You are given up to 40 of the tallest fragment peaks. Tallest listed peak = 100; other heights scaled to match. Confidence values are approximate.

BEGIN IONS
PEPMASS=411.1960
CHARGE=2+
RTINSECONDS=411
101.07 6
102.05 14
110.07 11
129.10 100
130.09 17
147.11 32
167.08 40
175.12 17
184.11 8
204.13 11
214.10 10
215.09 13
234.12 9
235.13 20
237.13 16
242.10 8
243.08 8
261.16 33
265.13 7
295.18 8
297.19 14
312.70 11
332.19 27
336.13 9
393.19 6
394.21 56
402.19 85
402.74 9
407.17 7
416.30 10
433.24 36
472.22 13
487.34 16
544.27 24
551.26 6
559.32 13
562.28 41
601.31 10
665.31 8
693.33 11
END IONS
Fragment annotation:
| m/z | ion |
|---|---|
| 101.07 | a1 |
| 102.05 | immonium E |
| 129.10 | y1-18 |
| 130.09 | y1-17 |
| 147.11 | y1 |
| 204.13 | y2 |
| 242.10 | b2-18 |
| 243.08 | b2-17 |
| 261.16 | y3 |
| 332.19 | y4 |
| 402.19 | prec-18^2 |
| 433.24 | y5 |
| 544.27 | y6-18 |
| 562.28 | y6 |
| 693.33 | y7 |
Best hit: QMETAGGK, probability 99%
Modified residues: none; Molecular formula: C32H56N10O13S; Monoisotopic mass: 820.3749 Da; Precursor mass error: +3.1 ppm; Intensity explained: 57%; Bonds covered: 7 of 7; Taxon: Akkermansia muciniphila; Residues whose order the peaks leave open: none

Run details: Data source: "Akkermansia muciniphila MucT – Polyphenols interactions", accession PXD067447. Origin (species): Akkermansia muciniphila ATCC BAA-835. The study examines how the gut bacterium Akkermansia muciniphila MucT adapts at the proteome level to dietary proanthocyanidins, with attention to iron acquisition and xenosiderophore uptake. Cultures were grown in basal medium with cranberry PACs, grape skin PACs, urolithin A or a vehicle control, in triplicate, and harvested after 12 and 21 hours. Conditions of this sample: strain: MucT (ATCC BAA-835); material: cells; medium: basal medium; treatment: vehicle control; time: 12 h. Proteolysis: trypsin. Fragmentation: HCD; instrument: Orbitrap Exploris 480.